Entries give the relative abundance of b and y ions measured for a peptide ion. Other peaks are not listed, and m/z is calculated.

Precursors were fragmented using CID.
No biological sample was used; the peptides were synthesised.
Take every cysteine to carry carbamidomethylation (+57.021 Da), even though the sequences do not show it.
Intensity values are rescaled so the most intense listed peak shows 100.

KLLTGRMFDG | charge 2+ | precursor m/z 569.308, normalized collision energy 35
191.066 1 y2
242.186 6 b2
257.173 1 b5++
335.224 1 b6++
338.135 6 y3
341.652 1 y6++
355.270 8 b3
392.176 1 y7++
400.744 1 b7++
448.718 2 y8++
456.318 5 b4
474.278 13 b8++
505.260 1 y9++
513.340 1 b5
531.792 89 b9++
625.276 2 y5
669.441 3 b6
682.298 22 y6
783.345 55 y7
800.481 3 b7
896.429 100 y8
947.549 2 b8
1009.514 64 y9

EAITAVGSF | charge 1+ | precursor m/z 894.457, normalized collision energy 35
253.118 1 y2
310.140 2 y3
314.171 1 b3
409.208 10 y4
415.219 2 b4
480.245 14 y5
486.256 33 b5
581.293 28 y6
585.324 100 b6
642.346 33 b7
694.377 14 y7
729.378 85 b8
765.414 1 y8

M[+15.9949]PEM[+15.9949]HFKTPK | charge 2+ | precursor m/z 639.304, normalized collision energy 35
244.166 32 y2
245.095 6 b2
345.213 8 y3
379.221 4 y6++
403.154 2 b6++
467.202 8 b7++
473.308 9 y4
517.260 7 y8++
517.725 7 b8++
566.252 8 b9++
620.377 10 y5
658.232 2 b5
757.436 3 y6
805.301 3 b6
904.471 3 y7
933.396 2 b7
1033.514 32 y8
1034.443 100 b8
1130.566 6 y9
1131.496 9 b9

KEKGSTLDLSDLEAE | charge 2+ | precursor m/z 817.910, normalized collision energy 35
258.145 1 b2
348.140 3 y3
386.240 3 b3
430.230 1 b8++
443.261 3 b4
461.224 7 y4
486.772 2 b9++
530.288 7 b10++
530.293 7 b5
576.251 2 y5
587.801 11 b11++
631.341 6 b6
644.343 9 b12++
663.283 4 y6
689.341 2 y13++
708.864 65 b13++
744.383 100 b14++
744.425 100 b7
753.862 8 y14++
776.367 16 y7
859.452 41 b8
891.394 4 y8
972.536 28 b9
1004.478 3 y9
1059.568 14 b10
1105.526 1 y10
1174.595 30 b11
1192.558 1 y11
1249.579 3 y12
1287.679 18 b12
1377.674 4 y13
1416.722 5 b13
1487.759 1 b14
1506.717 3 y14

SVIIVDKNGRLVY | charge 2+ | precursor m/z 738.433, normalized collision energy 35
281.150 2 y2
300.192 61 b3
361.203 1 y6++
378.237 1 b7++
394.234 1 y3
413.276 42 b4
425.251 4 y7++
435.258 1 b8++
482.764 2 y8++
512.344 15 b5
532.298 17 y9++
541.819 22 b10++
550.335 5 y4
588.840 48 y10++
598.362 16 b11++
607.356 23 y5
627.371 11 b6
645.382 78 y11++
647.896 68 b12++
694.917 2 y12++
721.399 57 y6
755.466 4 b7
849.494 81 y7
869.509 8 b8
926.531 1 b9
964.521 100 y8
1063.589 89 y9
1082.632 7 b10
1176.674 33 y10
1195.716 3 b11
1289.758 7 y11
1294.784 1 b12

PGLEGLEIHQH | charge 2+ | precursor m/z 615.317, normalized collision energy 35
268.166 19 b3
284.135 8 y2
332.164 2 y5++
388.706 2 y6++
397.208 48 b4
417.217 3 y7++
421.194 43 y3
454.230 8 b5
473.753 6 b9++
481.738 7 y8++
534.278 38 y4
537.783 12 b10++
538.280 28 y9++
566.791 48 y10++
567.314 48 b6
663.321 47 y5
696.356 34 b7
776.405 17 y6
809.440 34 b8
833.426 100 y7
946.499 48 b9
962.469 28 y8
1074.558 66 b10
1075.553 22 y9
1132.575 7 y10

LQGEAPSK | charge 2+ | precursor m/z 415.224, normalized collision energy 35
147.113 1 y1
201.621 1 y4++
234.145 1 y2
242.150 39 b2
266.142 1 y5++
299.171 1 b3
331.198 4 y3
358.682 8 y7++
402.235 10 y4
428.214 3 b4
499.251 3 b5
531.277 3 y5
588.299 100 y6
596.304 1 b6
683.336 1 b7
716.357 4 y7

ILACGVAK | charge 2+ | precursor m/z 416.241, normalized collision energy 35
147.113 1 y1
187.624 1 y4++
218.150 2 y2
227.175 48 b2
267.639 1 y5++
298.213 4 b3
303.157 1 y6++
317.218 1 y3
359.699 4 y7++
374.240 3 y4
458.243 1 b4
515.265 1 b5
534.270 10 y5
605.308 100 y6
614.333 2 b6
685.370 2 b7
718.392 17 y7

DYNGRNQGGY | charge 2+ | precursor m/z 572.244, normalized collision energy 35
182.081 31 y1
239.103 28 y2
279.098 31 b2
296.124 29 y3
376.178 4 y7++
393.140 16 b3
424.183 27 y4
424.686 27 b7++
433.199 100 y8++
450.162 18 b4
453.197 10 b8++
481.707 54 b9++
514.731 41 y9++
538.226 23 y5
606.263 27 b5
694.327 13 y6
720.306 21 b6
751.348 93 y7
848.365 90 b7
865.391 98 y8
905.386 45 b8
962.407 43 b9
1028.454 1 y9

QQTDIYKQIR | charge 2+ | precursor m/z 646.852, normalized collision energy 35
257.124 16 b2
288.203 37 y2
354.214 9 y5++
358.172 11 b3
410.756 14 y6++
416.262 43 y3
439.224 7 b7++
468.269 7 y7++
473.199 16 b4
503.254 12 b8++
518.793 27 y8++
544.357 46 y4
559.796 3 b9++
582.822 38 y9++
586.283 12 b5
707.420 100 y5
749.346 5 b6
820.504 74 y6
877.441 6 b7
935.531 39 y7
1005.500 51 b8
1036.579 75 y8
1118.584 23 b9
1164.637 9 y9

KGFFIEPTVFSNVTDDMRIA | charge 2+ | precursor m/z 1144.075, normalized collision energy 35
333.192 1 b3
359.240 1 y3
480.261 4 b4
490.281 34 y4
561.266 1 y10++
593.345 13 b5
605.308 17 y5
627.332 1 b11++
684.335 2 y12++
684.353 2 b12++
720.334 4 y6
722.387 28 b6
783.385 2 y14++
784.411 1 b14++
819.440 1 b7
821.382 13 y7
899.438 1 b16++
904.448 2 y16++
920.451 7 y8
920.488 7 b8
964.959 1 b17++
977.983 2 y17++
1019.556 14 b9
1034.494 9 y9
1043.009 18 b18++
1051.517 3 y18++
1080.027 1 y19++
1099.551 21 b19++
1121.526 18 y10
1166.625 5 b10
1253.656 2 b11
1268.594 31 y11
1367.662 7 y12
1367.699 7 b12
1466.768 6 b13
1468.710 6 y13
1565.763 100 y14
1567.816 25 b14
1682.842 10 b15
1694.805 25 y15
1797.869 15 b16
1807.890 7 y16
1928.910 1 b17
1954.958 3 y17